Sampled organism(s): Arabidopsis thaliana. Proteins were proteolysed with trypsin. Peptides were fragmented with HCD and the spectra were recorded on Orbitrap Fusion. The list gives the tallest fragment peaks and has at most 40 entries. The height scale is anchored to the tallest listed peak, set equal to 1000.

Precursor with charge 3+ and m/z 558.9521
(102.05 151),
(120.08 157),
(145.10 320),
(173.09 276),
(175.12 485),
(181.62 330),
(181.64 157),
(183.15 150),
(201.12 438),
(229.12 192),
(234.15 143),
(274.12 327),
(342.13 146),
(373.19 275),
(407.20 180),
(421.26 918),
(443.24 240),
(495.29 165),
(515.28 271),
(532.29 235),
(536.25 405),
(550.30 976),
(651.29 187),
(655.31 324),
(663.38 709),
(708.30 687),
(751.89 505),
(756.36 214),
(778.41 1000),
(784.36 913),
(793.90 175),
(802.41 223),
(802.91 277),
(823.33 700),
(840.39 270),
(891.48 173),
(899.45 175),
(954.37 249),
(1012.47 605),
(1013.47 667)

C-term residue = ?
It is arginine (R).

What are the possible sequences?
#1 ATNRPDELDLEFVR	confident

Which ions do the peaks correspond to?
175.12 → y1
421.26 → y3
550.30 → y4
663.38 → y5
778.41 → y6
751.89 → y12^2
802.41 → y13^2
173.09 → b2
443.24 → b4
655.31 → b6
784.36 → b7
1012.47 → b9
532.29 → y4-H2O
793.90 → y13-NH3^2
145.10 → a2
201.12 → int LD-CO
229.12 → int LD
342.13 → int PDE
102.05 → Imm-E
120.08 → Imm-F
802.91 → y13^2 isotope
1013.47 → b9 isotope